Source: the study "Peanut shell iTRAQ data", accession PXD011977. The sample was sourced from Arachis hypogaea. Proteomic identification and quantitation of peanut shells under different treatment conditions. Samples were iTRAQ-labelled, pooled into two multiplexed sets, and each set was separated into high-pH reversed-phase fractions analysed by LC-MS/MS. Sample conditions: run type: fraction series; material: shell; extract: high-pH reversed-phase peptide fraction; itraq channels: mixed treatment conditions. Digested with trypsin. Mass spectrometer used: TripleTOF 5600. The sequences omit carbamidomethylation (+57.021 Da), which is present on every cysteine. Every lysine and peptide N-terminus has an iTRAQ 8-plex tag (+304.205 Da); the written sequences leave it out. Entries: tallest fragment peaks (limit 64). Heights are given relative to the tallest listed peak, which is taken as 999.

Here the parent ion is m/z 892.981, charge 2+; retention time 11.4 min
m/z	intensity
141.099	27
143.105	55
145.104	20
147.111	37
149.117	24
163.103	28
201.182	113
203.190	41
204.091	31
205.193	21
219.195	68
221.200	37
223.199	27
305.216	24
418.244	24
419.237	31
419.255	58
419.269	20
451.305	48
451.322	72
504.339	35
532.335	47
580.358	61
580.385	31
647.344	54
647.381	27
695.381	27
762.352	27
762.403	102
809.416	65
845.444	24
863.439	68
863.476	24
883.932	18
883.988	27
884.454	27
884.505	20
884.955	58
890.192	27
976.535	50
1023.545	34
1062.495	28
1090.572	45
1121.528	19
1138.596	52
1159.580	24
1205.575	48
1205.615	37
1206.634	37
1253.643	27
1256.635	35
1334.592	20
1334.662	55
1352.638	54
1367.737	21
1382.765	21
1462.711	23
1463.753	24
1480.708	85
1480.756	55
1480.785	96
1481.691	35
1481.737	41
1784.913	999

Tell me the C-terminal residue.
That is lysine (K).

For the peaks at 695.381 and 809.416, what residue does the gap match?
Subtraction gives 114.035, which matches the residue mass of asparagine (N) (114.043).

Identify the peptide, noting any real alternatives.
NLDDTINDEK (99%)

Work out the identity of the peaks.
{"y1": 451.322, "y2": 580.358, "y3": 695.381, "y4": 809.416, "y6": 1023.545, "y7": 1138.596, "b1": 419.255, "b2": 532.335, "b4": 762.403, "b5": 863.439, "b6": 976.535, "b7": 1090.572, "b8": 1205.615, "b9": 1334.662, "b5-H2O": 845.444, "a2": 504.339, "precursor-H2O²⁺": 883.988, "precursor-NH3²⁺": 884.454}

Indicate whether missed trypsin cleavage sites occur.
No missed cleavages.

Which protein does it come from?
Polyadenylate-binding protein (Ahy_A06g030930, A0A445CXW8), residues 330 to 339 (shared; other genes: 1).